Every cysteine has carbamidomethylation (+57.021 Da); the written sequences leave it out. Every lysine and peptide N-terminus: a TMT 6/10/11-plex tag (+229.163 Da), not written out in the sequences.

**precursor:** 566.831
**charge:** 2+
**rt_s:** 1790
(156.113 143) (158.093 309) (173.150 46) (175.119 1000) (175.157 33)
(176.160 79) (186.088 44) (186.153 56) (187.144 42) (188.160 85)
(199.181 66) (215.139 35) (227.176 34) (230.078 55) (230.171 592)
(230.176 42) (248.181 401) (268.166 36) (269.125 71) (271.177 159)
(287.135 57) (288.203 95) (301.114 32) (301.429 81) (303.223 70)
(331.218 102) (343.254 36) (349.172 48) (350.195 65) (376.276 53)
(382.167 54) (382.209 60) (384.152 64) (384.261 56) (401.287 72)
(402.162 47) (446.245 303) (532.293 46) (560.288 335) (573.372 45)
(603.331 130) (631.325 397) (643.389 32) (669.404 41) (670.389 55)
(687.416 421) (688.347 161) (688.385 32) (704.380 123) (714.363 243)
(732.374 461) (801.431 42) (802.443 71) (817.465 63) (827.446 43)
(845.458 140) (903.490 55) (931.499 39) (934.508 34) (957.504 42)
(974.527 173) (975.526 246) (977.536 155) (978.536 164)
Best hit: TDNATLLR (confidence 99%)
Modifications: only the fixed ones
Chemical formula: C45[13C]4H86N13[15N]O16
Backbone bonds with an ion: 7 of 7
Protein match: WD repeat and FYVE domain-containing protein 3 (Wdfy3, Q6VNB8)
Position in protein: 2503-2510
Measured neutral mass: 1131.647 Da
Order not shown by the fragments: none
Annotated peaks: 158.093: y1-NH3 | 175.119: y1 | 186.088: int NA | 187.144: int TL-CO | 199.181: int LL-CO | 215.139: int TL | 227.176: int LL | 230.078: int DN | 230.171: tag ion | 269.125: int NAT-H2O | 271.177: y2-NH3 | 287.135: int NAT | 288.203: y2 | 301.114: int DNA | 303.223: a1 | 331.218: b1 | 384.261: y3-NH3 | 401.287: y3 | 402.162: int DNAT | 446.245: b2 | 532.293: a3 | 560.288: b3 | 573.372: y5 | 603.331: a4 | 631.325: b4 | 669.404: y6-H2O | 670.389: y6-NH3 | 687.416: y6 | 704.380: a5 | 714.363: b5-H2O | 732.374: b5 | 802.443: y7 | 817.465: a6 | 827.446: b6-H2O | 845.458: b6

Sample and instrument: The sample was prepared from Mus musculus. Protease used: trypsin. Instrument: Q Exactive HF; fragmentation: HCD.